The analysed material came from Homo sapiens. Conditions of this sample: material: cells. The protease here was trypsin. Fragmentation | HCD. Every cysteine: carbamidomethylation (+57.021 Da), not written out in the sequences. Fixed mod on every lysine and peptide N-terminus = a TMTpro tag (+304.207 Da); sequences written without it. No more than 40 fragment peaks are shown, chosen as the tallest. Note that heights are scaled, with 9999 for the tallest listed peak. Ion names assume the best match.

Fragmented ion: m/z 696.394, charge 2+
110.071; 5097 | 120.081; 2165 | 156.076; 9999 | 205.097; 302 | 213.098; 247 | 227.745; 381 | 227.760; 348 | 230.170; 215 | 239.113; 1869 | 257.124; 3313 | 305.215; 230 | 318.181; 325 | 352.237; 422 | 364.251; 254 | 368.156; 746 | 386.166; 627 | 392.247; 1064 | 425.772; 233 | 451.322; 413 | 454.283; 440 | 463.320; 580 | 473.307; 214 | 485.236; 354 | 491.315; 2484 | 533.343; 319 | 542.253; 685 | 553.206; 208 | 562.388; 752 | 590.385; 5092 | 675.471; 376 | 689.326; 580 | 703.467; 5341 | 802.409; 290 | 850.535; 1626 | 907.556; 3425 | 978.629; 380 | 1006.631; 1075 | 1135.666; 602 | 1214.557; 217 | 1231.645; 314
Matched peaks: 156.076 is y1, 257.124 is y2, 386.166 is y3, 485.236 is y4, 542.253 is y5, 689.326 is y6, 802.409 is y7, 392.247 is b1, 491.315 is b2, 590.385 is b3, 703.467 is b4, 850.535 is b5, 907.556 is b6, 1006.631 is b7, 1135.666 is b8, 239.113 is y2-H2O, 368.156 is y3-H2O, 473.307 is b2-H2O, 364.251 is a1, 463.320 is a2, 562.388 is a3, 675.471 is a4, 978.629 is a7, 205.097 is int(FG), 318.181 is int(LFG), 110.071 is H immonium, 120.081 is F immonium, 305.215 is cleaved tag
ID: SVVLFGVETH
Confidence in the match: 99%
Modifications: only the fixed ones | Molecular formula: C58[13C]7H103N13[15N]2O18 | Theoretical neutral mass: 1390.7781 Da | Intensity explained: 93% | Backbone bonds with an ion: 9 of 9 | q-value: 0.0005 | From protein: Isochorismatase domain-containing protein 1 (ISOC1, Q96CN7) | Location: 204-213 | Taxon: Homo sapiens | Observed mass: 1390.773 Da | Peptide ends: one end was not made by the enzyme | Order not fixed by the main ion series: none